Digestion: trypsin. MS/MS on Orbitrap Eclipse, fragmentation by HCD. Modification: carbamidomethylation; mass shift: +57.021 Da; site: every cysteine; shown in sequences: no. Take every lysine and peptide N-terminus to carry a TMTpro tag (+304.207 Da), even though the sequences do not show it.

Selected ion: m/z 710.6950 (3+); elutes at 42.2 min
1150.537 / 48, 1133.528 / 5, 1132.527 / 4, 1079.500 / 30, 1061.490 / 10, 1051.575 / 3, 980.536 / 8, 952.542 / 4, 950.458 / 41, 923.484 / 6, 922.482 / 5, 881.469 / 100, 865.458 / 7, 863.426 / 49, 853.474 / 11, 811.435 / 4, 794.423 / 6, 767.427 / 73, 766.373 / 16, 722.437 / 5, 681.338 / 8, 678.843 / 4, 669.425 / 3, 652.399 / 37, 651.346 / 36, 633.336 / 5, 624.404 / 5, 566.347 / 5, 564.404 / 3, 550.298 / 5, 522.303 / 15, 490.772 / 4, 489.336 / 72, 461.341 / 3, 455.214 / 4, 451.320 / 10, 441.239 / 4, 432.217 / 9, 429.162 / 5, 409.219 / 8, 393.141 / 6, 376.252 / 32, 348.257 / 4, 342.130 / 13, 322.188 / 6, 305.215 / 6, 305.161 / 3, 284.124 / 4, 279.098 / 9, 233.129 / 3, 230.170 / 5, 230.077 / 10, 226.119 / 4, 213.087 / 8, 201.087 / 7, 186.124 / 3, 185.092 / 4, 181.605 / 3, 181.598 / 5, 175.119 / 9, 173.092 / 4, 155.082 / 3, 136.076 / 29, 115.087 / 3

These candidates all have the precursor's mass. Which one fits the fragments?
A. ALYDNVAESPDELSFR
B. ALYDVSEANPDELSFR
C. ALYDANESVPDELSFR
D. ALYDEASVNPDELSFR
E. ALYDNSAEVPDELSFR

ALYDNVAESPDELSFR, option A. b and y ions matched: 18 for A, 12 for B, 12 for C, 12 for D and 13 for E.

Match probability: 99%
Matched peaks: 136.076: Imm-Y, 173.092: internal AE-CO, 175.119: y1, 185.092: internal SP, 201.087: internal AE, 213.087: internal PD, 230.077: internal DN, 279.098: internal YD, 305.161: y2-NH3, 305.215: whole tag, 322.188: y2, 342.130: internal PDE, 348.257: a1, 376.252: b1, 393.141: internal YDN, 409.219: y3, 429.162: internal ESPD, 432.217: y7++, 455.214: internal PDEL, 461.341: a2, 489.336: b2, 522.303: y4, 624.404: a3, 633.336: y5-H2O, 651.346: y5, 652.399: b3, 766.373: y6, 767.427: b4, 853.474: a5, 863.426: y7, 881.469: b5, 950.458: y8, 952.542: a6, 980.536: b6, 1051.575: b7, 1061.490: y9-H2O, 1079.500: y9, 1132.527: y10-H2O, 1133.528: y10-H2O isotope, 1150.537: y10